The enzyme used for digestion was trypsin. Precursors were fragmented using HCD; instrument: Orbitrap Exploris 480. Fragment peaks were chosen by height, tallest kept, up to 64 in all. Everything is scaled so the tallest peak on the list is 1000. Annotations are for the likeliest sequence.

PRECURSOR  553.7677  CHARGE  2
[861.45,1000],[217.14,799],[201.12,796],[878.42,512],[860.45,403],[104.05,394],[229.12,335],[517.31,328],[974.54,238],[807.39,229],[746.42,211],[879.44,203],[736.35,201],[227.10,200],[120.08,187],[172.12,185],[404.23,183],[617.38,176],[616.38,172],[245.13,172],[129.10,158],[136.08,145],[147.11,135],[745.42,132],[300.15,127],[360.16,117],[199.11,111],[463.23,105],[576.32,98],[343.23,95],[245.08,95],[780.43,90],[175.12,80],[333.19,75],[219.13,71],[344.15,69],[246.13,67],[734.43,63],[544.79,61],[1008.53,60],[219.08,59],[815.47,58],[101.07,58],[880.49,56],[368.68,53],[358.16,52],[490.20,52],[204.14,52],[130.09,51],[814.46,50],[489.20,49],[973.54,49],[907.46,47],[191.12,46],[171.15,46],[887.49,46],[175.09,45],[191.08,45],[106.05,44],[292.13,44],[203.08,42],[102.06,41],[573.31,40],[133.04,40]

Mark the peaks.
147.11 = y1 +K; 463.23 = y4 +GQM; 576.32 = y5 +L; 736.35 = y6 +C(+57.02); 368.68 = y6++; 807.39 = y7 +A; 878.42 = y8 +A; 229.12 = b2 +DI; 300.15 = b3 +A; 129.10 = y1-H2O; 130.09 = y1-NH3; 201.12 = a2; 101.07 = imm. Q; 104.05 = imm. M; 133.04 = imm. C(cam)

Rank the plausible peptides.
1) DIAAC(+57.02)LGQMK - near certain
Likely interfering peptide: MLDEVLAASR (2+), giving 175.12 = y1; 245.13 = b2; 333.19 = y3; 360.16 = b3; 404.23 = y4; 489.20 = b4; 517.31 = y5; 616.38 = y6; 745.42 = y7; 860.45 = y8; 973.54 = y9